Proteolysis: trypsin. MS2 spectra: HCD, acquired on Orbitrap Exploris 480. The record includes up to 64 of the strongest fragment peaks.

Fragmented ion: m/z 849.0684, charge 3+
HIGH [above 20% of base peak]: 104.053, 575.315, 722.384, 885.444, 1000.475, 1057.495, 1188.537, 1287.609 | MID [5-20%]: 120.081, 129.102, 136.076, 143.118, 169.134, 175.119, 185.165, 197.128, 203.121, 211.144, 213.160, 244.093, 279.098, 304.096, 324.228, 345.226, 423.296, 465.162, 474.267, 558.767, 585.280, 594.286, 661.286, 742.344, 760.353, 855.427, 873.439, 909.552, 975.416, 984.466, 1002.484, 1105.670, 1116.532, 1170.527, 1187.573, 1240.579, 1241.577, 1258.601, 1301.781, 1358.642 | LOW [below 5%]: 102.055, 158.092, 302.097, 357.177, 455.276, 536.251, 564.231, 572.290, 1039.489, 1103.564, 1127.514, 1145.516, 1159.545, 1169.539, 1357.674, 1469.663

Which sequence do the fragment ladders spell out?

With m/z 849.0684 and charge 3+, the precursor has a neutral mass of 2544.183 Da.

y series read C-terminus first; origin at water plus a proton (19.018):
y1 175.119: +156.101 = R
y3 345.226: +170.107 = a gap that may be A + V, or G + L/I (this step gives no order)
y4 474.267: +129.041 = E
y5 575.315: +101.048 = T
y6 722.384: +147.069 = F
y7 885.444: +163.060 = Y
y8 1000.475: +115.031 = D
y9 1057.495: +57.020 = G
y10 1188.537: +131.042 = M
y11 1287.609: +99.072 = V
y12 1358.642: +71.033 = A
Last y ion to whole peptide (MH+): 1186.55 = residues not identified by this step

b series, N-terminal end first, starting from the mass of a proton (1.007):
b2 213.160: +212.153 = a gap that may be L/I + V (this step gives no order)
b? 572.290: +359.130 = residues not identified by this step
b? 760.353: +188.063 = a gap that may be G + M, or S + T (this step gives no order)
b? 873.439: +113.086 = L/I
b? 1002.484: +129.045 = E
b? 1116.532: +114.048 = N
b? 1187.573: +71.041 = A
b? 1258.601: +71.028 = A
b? 1357.674: +99.073 = V

These steps get as far as (212.153 Da)(359.130 Da)(188.063 Da)LENAAVMGDYFTE(170.107 Da)R, leaving the gaps open. L is written for L/I.

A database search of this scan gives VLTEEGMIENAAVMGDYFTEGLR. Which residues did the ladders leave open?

- VL: calculated 212.152, observed 212.153
- TEE: calculated 359.133, observed 359.130
- GM: calculated 188.062, observed 188.063
- GL: calculated 170.106, observed 170.107
Whole peptide: calculated 2544.188 Da, measured 2544.183.

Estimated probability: 99%
Fragment matches: y1 175.119, y3 345.226, y4 474.267, y5 575.315, y6 722.384, y7 885.444, y8 1000.475, y9 1057.495, y10 1188.537, y11 1287.609, y12 1358.642, b2 213.160, b5 572.290, b7 760.353, b8 873.439, b9 1002.484, b10 1116.532, b11 1187.573, b12 1258.601, b13 1357.674, y1-NH3 158.092, y9-H2O 1039.489, b7-H2O 742.344, b8-H2O 855.427, b9-H2O 984.466, b11-NH3 1170.527, b12-H2O 1240.579, b12-NH3 1241.577, a2 185.165, internal EN 244.093, internal DY 279.098, internal MGD 304.096, internal IEN 357.177, imm. E 102.055, imm. M 104.053, imm. F 120.081, imm. Y 136.076